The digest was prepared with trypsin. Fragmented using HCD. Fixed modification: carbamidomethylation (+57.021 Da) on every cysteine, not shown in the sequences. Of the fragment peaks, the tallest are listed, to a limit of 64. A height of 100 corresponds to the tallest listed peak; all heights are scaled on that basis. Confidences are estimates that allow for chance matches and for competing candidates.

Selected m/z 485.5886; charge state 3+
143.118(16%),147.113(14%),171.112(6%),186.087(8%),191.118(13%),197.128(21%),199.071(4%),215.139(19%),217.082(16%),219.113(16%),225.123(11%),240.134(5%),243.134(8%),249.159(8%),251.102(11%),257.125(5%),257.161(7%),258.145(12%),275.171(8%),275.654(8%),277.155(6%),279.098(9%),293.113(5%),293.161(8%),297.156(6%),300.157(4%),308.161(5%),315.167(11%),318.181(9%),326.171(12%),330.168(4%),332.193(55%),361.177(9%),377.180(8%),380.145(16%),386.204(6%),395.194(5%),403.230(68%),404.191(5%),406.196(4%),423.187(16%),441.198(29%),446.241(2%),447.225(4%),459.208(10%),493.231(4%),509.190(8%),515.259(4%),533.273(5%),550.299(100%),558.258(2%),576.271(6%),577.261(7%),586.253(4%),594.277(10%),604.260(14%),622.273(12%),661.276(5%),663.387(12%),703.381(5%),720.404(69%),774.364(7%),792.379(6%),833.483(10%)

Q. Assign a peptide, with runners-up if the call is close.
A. ELTDYLGIFAGQK (0.99)

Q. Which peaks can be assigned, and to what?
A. 143.118: int LG-28, 147.113: y1, 171.112: int LG, 186.087: int GQ, 191.118: int FA-28, 199.071: int TD-18, 215.139: a2, 217.082: int TD, 219.113: int FA, 225.123: b2-18, 243.134: b2, 249.159: int YL-28, 251.102: int DY-28, 257.125: int AGQ, 257.161: y2-18, 258.145: y2-17, 275.171: y2, 275.654: y5^2, 277.155: int YL, 279.098: int DY, 315.167: y3-17, 318.181: int GIF, 326.171: b3-18, 330.168: int LTD, 332.193: y3, 380.145: int TDY, 386.204: y4-17, 403.230: y4, 404.191: int FAGQ, 441.198: b4-18, 459.208: b4, 493.231: int LTDY, 533.273: y5-17, 550.299: y5, 594.277: a5, 604.260: b5-18, 622.273: b5, 663.387: y6, 703.381: y7-17, 720.404: y7, 774.364: b7-18, 792.379: b7, 833.483: y8